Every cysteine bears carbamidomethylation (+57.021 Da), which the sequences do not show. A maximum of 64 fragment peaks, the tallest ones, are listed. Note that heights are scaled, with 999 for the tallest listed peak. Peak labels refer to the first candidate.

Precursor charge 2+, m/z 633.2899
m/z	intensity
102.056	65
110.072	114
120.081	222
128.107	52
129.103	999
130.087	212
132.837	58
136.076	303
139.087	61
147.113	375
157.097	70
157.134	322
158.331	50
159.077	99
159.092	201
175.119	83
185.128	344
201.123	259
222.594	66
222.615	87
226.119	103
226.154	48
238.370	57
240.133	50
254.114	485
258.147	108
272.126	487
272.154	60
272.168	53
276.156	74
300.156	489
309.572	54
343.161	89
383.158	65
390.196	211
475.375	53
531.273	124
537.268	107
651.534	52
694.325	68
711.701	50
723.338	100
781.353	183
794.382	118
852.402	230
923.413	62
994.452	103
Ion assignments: 102.056 (imm(E)), 120.081 (imm(F)), 129.103 (a1), 130.087 (y1-NH3), 147.113 (y1), 157.097 (b1), 159.092 (imm(W)), 254.114 (b2-H2O), 258.147 (y2-H2O), 272.126 (b2), 276.156 (y2), 343.161 (b3), 390.196 (y3), 537.268 (y4), 723.338 (y5), 794.382 (y6), 923.413 (y7), 994.452 (y8)
Peptide: (+27.99)-KDAEAWFNEK
Probability correct: 90%
Theoretical neutral mass: 1264.5724 Da
Intensity explained: 53%
Bonds covered: 9 of 9
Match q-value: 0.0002
Protein match: Keratin, type I cytoskeletal 10 (KRT10, P13645)
Neutral mass: 1264.565 Da
Order taken from the database: none

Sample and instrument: Sample source (organism): Sordaria macrospora. The sample: material: mycelium, biotin affinity-enriched proteins; medium: Biomalt maize medium. Enzyme used for proteolysis: trypsin. The experiment used Q Exactive HF as its mass spectrometer. Peaks come from MaxQuant's processed lists, in which most multiply charged fragments are given as 1+.